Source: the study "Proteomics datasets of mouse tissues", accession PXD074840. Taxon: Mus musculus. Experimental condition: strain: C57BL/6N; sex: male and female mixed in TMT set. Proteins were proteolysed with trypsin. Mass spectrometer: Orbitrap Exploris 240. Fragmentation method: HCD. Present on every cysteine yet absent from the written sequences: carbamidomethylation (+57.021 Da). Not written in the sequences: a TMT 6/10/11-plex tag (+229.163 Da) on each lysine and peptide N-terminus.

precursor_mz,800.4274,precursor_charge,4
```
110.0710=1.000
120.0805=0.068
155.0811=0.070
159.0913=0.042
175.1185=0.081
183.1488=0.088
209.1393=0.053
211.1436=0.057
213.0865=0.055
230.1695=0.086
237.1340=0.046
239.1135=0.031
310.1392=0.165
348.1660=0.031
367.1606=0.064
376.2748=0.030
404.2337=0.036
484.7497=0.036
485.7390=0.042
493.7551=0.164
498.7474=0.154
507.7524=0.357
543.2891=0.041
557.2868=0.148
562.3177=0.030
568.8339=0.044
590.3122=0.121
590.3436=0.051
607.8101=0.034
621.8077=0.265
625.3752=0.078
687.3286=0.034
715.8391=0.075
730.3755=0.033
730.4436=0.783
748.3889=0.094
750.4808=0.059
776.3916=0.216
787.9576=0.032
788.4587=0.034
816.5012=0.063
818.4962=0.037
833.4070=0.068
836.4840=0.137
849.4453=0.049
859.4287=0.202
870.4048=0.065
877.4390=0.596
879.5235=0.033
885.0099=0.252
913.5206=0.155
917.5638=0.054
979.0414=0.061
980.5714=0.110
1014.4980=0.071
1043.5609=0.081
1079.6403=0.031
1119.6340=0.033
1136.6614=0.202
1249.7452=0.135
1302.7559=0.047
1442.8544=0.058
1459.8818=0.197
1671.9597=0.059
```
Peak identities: 175.12 is y1; 750.48 is y4; 879.52 is y5; 980.57 is y6; 1079.64 is y7; 1136.66 is y8; 568.83 is y8²⁺; 1249.75 is y9; 625.38 is y9²⁺; 1459.88 is y11; 730.44 is y11²⁺; 787.96 is y12²⁺; 1671.96 is y13; 836.48 is y13²⁺; 885.01 is y14²⁺; 590.34 is y14³⁺; 913.52 is y15²⁺; 979.04 is y16²⁺; 1043.56 is y17²⁺; 404.23 is b2; 590.31 is b3; 776.39 is b4; 877.44 is b5; 1014.50 is b6; 507.75 is b6²⁺; 557.29 is b7²⁺; 621.81 is b8²⁺; 687.33 is b9²⁺; 715.84 is b10²⁺; 870.40 is b13²⁺; 1119.63 is y8-NH3; 1442.85 is y11-NH3; 859.43 is b5-H2O; 498.75 is b6-H2O²⁺; 562.32 is a3; 849.45 is a5; 155.08 is GP internal; 183.15 is PI-CO internal; 209.14 is HV-CO internal; 211.14 is PI internal; 213.09 is PD internal; 237.13 is HV internal; 239.11 is TH internal; 310.14 is PPD internal; 367.16 is GPPD internal; 110.07 is H immonium; 120.08 is F immonium; 159.09 is W immonium; 230.17 is whole tag; 788.46 is y12²⁺ iso1
Candidate peptides: {"SSWWTHVEMGPPDPILGVTEAFKR": 0.99}
Modified residues: only the fixed ones | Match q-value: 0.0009 | Protein match: Aspartate aminotransferase, mitochondrial (Got2, P05202) | Position in protein: 30-53 | Termini: one end was not made by the enzyme | Stretches of unproven order: S1-S2, P14-I15, A21-K23